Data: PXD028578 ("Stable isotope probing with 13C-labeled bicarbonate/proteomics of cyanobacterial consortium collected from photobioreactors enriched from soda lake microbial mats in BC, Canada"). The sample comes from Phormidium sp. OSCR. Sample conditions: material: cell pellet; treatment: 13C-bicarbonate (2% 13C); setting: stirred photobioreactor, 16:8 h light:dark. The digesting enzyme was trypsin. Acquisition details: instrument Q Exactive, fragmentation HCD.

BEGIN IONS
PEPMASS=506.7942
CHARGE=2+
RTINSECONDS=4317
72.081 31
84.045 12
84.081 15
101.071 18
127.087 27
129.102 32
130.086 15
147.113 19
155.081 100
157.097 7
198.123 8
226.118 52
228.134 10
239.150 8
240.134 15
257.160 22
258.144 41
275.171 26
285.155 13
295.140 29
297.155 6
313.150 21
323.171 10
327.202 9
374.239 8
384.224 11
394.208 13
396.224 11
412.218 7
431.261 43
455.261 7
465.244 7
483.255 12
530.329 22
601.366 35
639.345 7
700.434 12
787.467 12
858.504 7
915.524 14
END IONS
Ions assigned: {"155.08": "b2", "226.12": "b3", "431.26": "y4", "258.14": "y2-NH3", "601.37": "y6", "129.10": "y1-H2O", "72.08": "immonium V", "295.14": "b4-H2O", "127.09": "a2", "275.17": "y2", "257.16": "y2-H2O", "530.33": "y5", "313.15": "b4", "147.11": "y1", "101.07": "immonium Q", "84.08": "immonium K-NH3", "130.09": "y1-NH3", "915.52": "y10", "285.16": "a4", "394.21": "b5-H2O", "787.47": "y8", "700.43": "y7", "483.26": "b6", "84.05": "immonium Q-NH3", "384.22": "a5", "228.13": "int VQ", "327.20": "int VAVG", "374.24": "y3", "198.12": "a3", "412.22": "b5", "455.26": "a6", "465.24": "b6-H2O", "157.10": "int VG", "639.35": "b8", "858.50": "y9"}
Interpretation: PGASVAVGVQK
Assignment confidence: confident, 99%
Modifications: none; Elemental formula: C44H77N13O14; Theoretical neutral mass: 1011.5713 Da; Error: +2.5 ppm; Observed mass: 1011.574 Da; Specificity: one end was not made by the enzyme; Order not fixed by the main ion series: none